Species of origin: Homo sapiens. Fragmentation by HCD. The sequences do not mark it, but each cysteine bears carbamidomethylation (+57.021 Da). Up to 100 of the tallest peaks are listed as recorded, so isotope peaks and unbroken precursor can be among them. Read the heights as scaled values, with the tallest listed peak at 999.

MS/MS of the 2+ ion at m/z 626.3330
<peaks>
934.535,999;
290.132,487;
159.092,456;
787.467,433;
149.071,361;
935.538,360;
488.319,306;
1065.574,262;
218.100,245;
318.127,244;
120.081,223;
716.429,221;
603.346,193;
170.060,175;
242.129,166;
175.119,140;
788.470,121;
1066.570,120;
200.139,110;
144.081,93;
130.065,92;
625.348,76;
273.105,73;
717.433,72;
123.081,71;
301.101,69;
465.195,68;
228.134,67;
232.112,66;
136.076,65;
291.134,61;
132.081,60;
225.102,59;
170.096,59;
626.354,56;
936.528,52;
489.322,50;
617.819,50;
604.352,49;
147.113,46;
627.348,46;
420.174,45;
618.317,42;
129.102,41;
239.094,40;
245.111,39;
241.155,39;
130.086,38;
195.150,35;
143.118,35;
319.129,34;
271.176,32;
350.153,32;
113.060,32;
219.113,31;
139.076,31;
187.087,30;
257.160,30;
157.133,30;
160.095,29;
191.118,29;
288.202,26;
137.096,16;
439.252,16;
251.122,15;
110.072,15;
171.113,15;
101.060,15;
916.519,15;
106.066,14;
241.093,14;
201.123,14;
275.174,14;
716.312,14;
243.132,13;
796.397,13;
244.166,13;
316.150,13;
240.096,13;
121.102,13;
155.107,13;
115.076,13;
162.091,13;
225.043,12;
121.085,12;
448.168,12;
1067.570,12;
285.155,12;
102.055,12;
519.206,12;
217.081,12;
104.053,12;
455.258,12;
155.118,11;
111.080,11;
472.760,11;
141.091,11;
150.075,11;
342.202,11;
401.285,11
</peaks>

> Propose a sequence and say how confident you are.
WMFALDSIIR, probability 99%

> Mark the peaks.
m/z 104.053: M immonium
m/z 120.081: F immonium
m/z 121.085: F immonium+i
m/z 159.092: W immonium
m/z 160.095: W immonium+i
m/z 175.119: y1
m/z 191.118: int(FA-CO)
m/z 201.123: int(SI)
m/z 219.113: int(FA)
m/z 271.176: y2-NH3
m/z 288.202: y2
m/z 290.132: a2
m/z 291.134: a2+i
m/z 316.150: int(LDS)
m/z 318.127: b2
m/z 319.129: b2+i
m/z 350.153: int(MFA)
m/z 401.285: y3
m/z 465.195: b3
m/z 488.319: y4
m/z 489.322: y4+i
m/z 603.346: y5
m/z 604.352: y5+i
m/z 617.819: precursor-NH3^2
m/z 618.317: precursor-NH3^2+i
m/z 716.429: y6
m/z 717.433: y6+i
m/z 787.467: y7
m/z 788.470: y7+i
m/z 916.519: y8-H2O
m/z 934.535: y8
m/z 935.538: y8+i
m/z 1065.574: y9
m/z 1066.570: y9+i
m/z 1067.570: y9+2i